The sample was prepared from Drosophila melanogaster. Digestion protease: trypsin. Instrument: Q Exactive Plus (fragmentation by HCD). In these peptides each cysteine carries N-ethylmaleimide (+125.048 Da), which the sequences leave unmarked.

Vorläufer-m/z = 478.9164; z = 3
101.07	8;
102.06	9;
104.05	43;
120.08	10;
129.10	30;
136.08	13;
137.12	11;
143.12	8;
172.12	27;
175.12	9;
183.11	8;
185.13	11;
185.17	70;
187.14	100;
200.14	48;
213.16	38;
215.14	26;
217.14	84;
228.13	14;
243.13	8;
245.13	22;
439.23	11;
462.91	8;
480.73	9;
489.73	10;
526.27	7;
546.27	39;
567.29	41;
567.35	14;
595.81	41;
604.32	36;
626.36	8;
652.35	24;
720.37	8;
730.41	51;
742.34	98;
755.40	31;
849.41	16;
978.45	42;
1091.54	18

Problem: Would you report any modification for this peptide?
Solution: Yes, this peptide carries a heavy SILAC label on K8 and a heavy SILAC label on K11.

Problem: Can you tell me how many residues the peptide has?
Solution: 11 amino acid residues.

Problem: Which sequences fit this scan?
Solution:
- MLVIEECK(+8)NSK(+8): high, 99%

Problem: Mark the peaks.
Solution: {"y5": 720.37, "y6": 849.41, "y7": 978.45, "y7++": 489.73, "y8": 1091.54, "y8++": 546.27, "y9++": 595.81, "y10++": 652.35, "b2": 245.13, "y1-H2O": 137.12, "y7-H2O++": 480.73, "a2": 217.14, "immonium E": 102.06, "immonium M": 104.05}

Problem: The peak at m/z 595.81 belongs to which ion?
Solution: What appears at m/z 595.81 is y9++, namely the last 9 residues (VIEECKNSK), charge 2+.